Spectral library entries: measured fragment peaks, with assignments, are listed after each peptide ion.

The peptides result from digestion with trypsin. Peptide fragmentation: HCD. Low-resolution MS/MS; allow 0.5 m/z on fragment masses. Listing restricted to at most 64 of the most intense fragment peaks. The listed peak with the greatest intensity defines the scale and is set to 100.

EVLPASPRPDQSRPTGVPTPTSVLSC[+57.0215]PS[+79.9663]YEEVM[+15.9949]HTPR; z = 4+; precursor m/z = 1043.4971
1366.88 <29%>
1365.92 <30%> b26^2+
1344.48 <11%>
1343.58 <17%> y11-98
1320.89 <10%> y24-98^2+ or y23^2+
1286.02 <26%> b25^2+
1246.37 <16%>
1243.32 <11%>
1242.44 <27%> b24^2+ or y21^2+
1207.33 <11%>
1185.89 <29%> b23^2+
1151.05 <15%>
993.72 <13%> b19^2+
919.45 <12%>
918.58 <15%>
908.77 <20%>
894.76 <35%> b17^2+
886.19 <14%>
885.38 <17%> y7
857.76 <18%> b25^3+
854.47 <14%>
852.56 <16%> y14-98^2+
846.02 <11%>
845.01 <20%> b16^2+ or y13^2+
829.16 <12%>
805.32 <12%>
797.05 <10%>
796.01 <22%>
790.63 <10%>
785.10 <32%>
767.83 <47%>
758.34 <11%>
756.36 <11%> y6
752.91 <30%>
752.04 <47%>
746.00 <35%>
739.92 <23%>
723.57 <11%>
722.64 <14%>
721.51 <38%> y11^2+
717.33 <14%> b13^2+
684.66 <12%>
673.33 <27%>
672.44 <100%> y11-98^2+
657.27 <15%> y5
644.26 <20%>
643.28 <36%>
640.45 <13%>
638.80 <12%>
637.93 <70%>
629.00 <11%>
624.02 <14%> y10-98^2+
609.16 <14%>
605.87 <14%>
589.32 <13%> y9^2+
510.28 <14%> y4 or b5
373.22 <15%> y3
342.16 <11%> b3
272.16 <33%> y2
252.06 <11%>
229.17 <24%> b2
201.13 <12%> a2
133.10 <18%>
110.08 <13%> imm H
Confidence: 0.90